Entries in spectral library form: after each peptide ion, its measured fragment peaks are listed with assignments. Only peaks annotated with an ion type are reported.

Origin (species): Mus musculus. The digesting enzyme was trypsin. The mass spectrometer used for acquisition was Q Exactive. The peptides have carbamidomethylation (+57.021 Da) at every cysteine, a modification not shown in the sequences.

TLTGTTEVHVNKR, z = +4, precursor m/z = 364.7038
{102.0554, 22} <immonium E>,{110.0717, 97} <immonium H>,{131.0817, 12} <internal-TG-CO>,{141.0659, 14} <internal-TG-H2O>,{158.0924, 18} <y1-NH3>,{159.0765, 17} <internal-TG>
{175.1192, 51} <y1>,{185.0920, 12} <internal-TT-H2O>,{187.1442, 100} <a2>,{203.1025, 16} <internal-TT>,{209.1396, 13} <internal-VH-CO>,{215.1390, 13} <b2>
{237.1347, 14} <internal-VH>,{327.1956, 37} <y5++>,{376.7297, 10} <y6++>,{417.2567, 24} <y3>,{516.3260, 36} <y4>,{653.3858, 26} <y5>
ID confidence: very high, 99%